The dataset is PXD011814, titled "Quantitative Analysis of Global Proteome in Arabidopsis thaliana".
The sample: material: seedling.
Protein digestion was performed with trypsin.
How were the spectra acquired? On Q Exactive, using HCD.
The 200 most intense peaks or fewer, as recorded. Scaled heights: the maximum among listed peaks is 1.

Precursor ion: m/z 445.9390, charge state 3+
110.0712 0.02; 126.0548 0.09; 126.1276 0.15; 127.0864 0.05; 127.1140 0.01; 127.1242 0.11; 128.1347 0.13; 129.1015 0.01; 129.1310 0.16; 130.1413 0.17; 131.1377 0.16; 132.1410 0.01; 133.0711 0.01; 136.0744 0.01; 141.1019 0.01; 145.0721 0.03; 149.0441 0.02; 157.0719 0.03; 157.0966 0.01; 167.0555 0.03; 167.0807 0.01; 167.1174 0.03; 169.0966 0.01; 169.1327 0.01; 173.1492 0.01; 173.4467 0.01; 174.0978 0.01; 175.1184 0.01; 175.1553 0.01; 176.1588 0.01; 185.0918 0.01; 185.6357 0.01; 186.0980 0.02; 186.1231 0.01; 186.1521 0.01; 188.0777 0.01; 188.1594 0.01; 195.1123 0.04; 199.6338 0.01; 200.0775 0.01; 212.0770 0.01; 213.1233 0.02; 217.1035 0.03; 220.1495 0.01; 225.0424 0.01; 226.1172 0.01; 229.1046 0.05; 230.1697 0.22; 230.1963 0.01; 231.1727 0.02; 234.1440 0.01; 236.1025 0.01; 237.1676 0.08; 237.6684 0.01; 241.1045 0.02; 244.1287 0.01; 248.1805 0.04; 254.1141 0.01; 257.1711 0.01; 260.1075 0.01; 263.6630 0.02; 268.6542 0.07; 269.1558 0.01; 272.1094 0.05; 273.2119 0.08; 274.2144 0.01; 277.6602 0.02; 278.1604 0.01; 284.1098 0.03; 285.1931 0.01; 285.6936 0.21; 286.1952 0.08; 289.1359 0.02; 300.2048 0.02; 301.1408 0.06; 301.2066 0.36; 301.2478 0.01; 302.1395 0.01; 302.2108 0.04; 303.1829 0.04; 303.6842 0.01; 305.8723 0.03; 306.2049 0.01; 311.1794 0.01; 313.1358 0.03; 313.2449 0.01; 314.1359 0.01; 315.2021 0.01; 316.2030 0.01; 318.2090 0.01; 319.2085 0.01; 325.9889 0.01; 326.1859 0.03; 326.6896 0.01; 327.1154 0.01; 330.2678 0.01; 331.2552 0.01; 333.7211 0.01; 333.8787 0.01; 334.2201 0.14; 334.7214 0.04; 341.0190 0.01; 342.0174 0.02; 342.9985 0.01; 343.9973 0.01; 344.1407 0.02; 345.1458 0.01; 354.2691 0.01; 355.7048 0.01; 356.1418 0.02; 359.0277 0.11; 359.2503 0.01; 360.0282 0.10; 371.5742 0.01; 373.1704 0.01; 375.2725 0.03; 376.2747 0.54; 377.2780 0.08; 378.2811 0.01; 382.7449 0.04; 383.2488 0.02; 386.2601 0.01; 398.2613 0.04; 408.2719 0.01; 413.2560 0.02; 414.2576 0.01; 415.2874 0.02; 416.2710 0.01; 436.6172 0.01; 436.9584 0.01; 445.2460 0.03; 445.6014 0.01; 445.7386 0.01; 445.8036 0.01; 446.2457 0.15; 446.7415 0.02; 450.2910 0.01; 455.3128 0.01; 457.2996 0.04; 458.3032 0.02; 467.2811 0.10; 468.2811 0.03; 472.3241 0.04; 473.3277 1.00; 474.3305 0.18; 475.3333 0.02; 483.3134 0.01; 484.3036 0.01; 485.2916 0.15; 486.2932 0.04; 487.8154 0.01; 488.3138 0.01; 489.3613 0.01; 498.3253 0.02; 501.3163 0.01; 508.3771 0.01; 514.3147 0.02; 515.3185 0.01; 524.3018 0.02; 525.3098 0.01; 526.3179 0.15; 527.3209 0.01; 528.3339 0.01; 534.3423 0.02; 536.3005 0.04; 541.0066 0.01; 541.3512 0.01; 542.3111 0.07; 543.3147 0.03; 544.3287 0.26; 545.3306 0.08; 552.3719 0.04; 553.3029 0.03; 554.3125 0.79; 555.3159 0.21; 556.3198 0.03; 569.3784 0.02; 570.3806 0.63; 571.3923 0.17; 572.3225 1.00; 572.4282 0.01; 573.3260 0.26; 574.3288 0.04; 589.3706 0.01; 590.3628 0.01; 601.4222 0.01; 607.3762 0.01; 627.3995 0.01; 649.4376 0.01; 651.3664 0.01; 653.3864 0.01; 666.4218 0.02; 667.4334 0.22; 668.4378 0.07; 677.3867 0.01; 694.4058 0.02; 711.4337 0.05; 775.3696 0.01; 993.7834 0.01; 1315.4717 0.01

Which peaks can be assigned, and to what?
reporter	126.1276
reporter	127.1242
reporter	128.1347
reporter	129.1310
reporter	130.1413
reporter	131.1377
reporter+i	132.1410
int PS-CO	157.0966
int PS-H2O	167.0807
int PP-CO	167.1174
int PS	185.0918
int PP	195.1123
tag ion	230.1697
tag ion+i	231.1727
y(2)^2	237.1676
y(2)^2+i	237.6684
a(1)	273.2119
a(1)+i	274.2144
y(3)^2	285.6936
y(3)^2+i	286.1952
b(1)	301.2066
b(1)+i	302.2108
y(4)^2	334.2201
y(4)^2+i	334.7214
y(1)-NH3	359.2503
y(1)	376.2747
y(1)+i	377.2780
y(1)+2i	378.2811
y(5)^2	382.7449
y(5)^2+i	383.2488
b(2)	398.2613
a(3)	457.2996
a(3)+i	458.3032
b(3)-H2O	467.2811
b(3)-H2O+i	468.2811
y(2)	473.3277
y(2)+i	474.3305
y(2)+2i	475.3333
b(3)	485.2916
b(3)+i	486.2932
a(4)	544.3287
a(4)+i	545.3306
y(3)-H2O	552.3719
b(4)-H2O	554.3125
b(4)-H2O+i	555.3159
b(4)-H2O+2i	556.3198
y(3)	570.3806
b(4)	572.3225
b(4)+i	573.3260
b(4)+2i	574.3288
b(5)-H2O	651.3664
y(4)	667.4334
y(4)+i	668.4378

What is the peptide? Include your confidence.
(+229.16)-APSSPPPPK(+229.16) 99%

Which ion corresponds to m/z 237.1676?
At m/z 237.1676: y(2)^2, corresponding to the last 2 residues (PK), charge 2+.